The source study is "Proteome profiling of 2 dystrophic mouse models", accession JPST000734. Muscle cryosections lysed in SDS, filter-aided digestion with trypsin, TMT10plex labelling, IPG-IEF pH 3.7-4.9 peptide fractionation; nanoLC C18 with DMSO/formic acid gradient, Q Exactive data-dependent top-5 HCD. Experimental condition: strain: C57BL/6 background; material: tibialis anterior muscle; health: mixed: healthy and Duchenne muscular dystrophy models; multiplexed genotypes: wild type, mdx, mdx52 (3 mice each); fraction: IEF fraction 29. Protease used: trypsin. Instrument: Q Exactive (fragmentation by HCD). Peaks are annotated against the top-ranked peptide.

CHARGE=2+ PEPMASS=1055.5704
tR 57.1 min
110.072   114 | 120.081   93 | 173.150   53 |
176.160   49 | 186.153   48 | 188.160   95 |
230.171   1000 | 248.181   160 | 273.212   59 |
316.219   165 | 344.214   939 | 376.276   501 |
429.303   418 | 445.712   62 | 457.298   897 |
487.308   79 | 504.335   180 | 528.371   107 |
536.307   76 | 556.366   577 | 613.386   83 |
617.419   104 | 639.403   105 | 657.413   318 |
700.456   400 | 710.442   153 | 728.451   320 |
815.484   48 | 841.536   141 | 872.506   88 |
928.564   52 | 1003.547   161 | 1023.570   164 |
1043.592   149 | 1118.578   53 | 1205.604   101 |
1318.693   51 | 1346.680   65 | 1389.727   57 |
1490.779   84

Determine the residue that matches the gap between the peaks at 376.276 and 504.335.
Subtraction gives 128.059, which matches the residue mass of glutamine (Q) (128.059).

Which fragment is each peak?
230.171 is cleaved tag; 316.219 is a1; 344.214 is b1; 376.276 is y1; 429.303 is a2; 457.298 is b2; 487.308 is y2-NH3; 504.335 is y2; 528.371 is a3; 556.366 is b3; 617.419 is y3; 639.403 is b4-H2O; 657.413 is b4; 700.456 is a5; 710.442 is b5-H2O; 728.451 is b5; 815.484 is y5-CH4SO; 841.536 is b6; 872.506 is y6-CH4SO; 928.564 is b7; 1003.547 is y7-CH4SO; 1023.570 is parent-CH4SO^2+; 1043.592 is b8; 1118.578 is y8-CH4SO; 1205.604 is y9-CH4SO; 1318.693 is a11; 1346.680 is b11; 1389.727 is y11-CH4SO; 1490.779 is y12-CH4SO

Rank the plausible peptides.
#1 [+229.1629]-NLVTALSDMGDM[+15.9949]LQK[+229.1629], probability 0.90
#2 [+229.1629]-NLVTALSDM[+15.9949]GDMLQK[+229.1629], probability 0.05
The peaks do not settle the modification site.

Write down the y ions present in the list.
y1, y2 and y3.